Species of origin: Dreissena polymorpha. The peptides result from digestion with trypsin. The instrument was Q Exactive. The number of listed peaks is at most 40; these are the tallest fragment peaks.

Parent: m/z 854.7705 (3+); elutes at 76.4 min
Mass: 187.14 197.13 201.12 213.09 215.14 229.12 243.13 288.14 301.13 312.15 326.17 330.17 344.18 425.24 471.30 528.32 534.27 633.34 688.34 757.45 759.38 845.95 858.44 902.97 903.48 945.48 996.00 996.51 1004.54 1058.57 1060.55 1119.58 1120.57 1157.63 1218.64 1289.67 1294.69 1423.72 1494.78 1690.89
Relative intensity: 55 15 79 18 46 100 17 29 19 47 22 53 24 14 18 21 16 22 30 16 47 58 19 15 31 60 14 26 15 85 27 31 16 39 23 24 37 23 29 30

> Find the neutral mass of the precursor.
The calculation (m/z − 1.00728) × 3 returns 2561.290 Da.

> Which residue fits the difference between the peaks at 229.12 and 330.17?
The observed gap, 101.05, agrees with the residue mass of threonine (T), 101.05.

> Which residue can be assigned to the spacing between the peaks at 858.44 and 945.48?
The step is 87.04; serine (S) has residue mass 87.03 and matches it.

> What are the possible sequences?
1. VETLEWNPVAEHVISVAC[Carbamidomethyl]GPNIK: 99%

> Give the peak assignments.
187.14: int. TL-CO; 197.13: int. PV; 201.12: a2; 215.14: int. TL; 229.12: b2; 243.13: int. LE; 301.13: int. WN; 312.15: b3-H2O; 326.17: int. ETL-H2O; 330.17: b3; 344.18: int. ETL; 425.24: b4-H2O; 471.30: y4; 528.32: y5; 534.27: int. PVAEH; 633.34: int. PVAEHV; 688.34: y6; 759.38: y7; 845.95: y16++; 858.44: y8; 902.97: y17++; 945.48: y9; 996.00: y18++; 996.51: y18++ isotope; 1058.57: y10; 1060.55: y19++; 1157.63: y11; 1294.69: y12; 1423.72: y13; 1494.78: y14; 1690.89: y16

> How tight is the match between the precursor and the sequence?
Referenced to the computed m/z of 854.7722, the error is -2.0 ppm.